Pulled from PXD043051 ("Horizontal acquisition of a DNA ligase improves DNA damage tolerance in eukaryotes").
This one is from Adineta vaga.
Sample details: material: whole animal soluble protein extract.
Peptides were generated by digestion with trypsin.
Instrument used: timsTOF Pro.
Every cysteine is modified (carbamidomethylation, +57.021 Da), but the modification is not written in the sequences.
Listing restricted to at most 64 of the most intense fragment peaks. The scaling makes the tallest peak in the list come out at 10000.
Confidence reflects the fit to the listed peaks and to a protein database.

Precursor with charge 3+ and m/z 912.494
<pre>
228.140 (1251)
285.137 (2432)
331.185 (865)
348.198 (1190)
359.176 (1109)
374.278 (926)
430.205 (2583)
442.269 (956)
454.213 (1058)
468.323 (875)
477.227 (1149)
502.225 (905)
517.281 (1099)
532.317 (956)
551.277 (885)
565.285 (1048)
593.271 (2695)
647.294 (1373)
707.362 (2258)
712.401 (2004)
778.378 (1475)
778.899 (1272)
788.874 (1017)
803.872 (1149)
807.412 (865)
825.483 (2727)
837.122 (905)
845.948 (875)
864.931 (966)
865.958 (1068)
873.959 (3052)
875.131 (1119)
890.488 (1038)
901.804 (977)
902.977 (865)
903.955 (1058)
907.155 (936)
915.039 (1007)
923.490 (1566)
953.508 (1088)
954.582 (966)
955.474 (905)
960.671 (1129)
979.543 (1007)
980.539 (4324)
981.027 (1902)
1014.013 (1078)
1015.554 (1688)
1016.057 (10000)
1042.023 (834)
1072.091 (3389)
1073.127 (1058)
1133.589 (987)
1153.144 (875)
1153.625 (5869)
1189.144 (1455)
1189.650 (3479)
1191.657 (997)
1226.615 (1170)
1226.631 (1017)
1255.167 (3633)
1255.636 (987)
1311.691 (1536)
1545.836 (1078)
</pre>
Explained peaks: y6 at 712.401, y7 at 825.483, y17²⁺ at 873.959, y18²⁺ at 923.490, y20²⁺ at 1015.554, y21²⁺ at 1072.091, y22²⁺ at 1153.625, y23²⁺ at 1189.144, y25²⁺ at 1311.691, b3 at 359.176, b4 at 430.205, b5 at 593.271, b8 at 890.488, b11 at 1133.589, a3 at 331.185, y23²⁺ isotope at 1189.650
Assignment: INMAYLAIVGSHAVN[Deamidated]GVAQIHSDLLK (prob. 0.80); else INMAYLAIVGSHAVNGVAQ[Deamidated]IHSDLLK (prob. 0.10)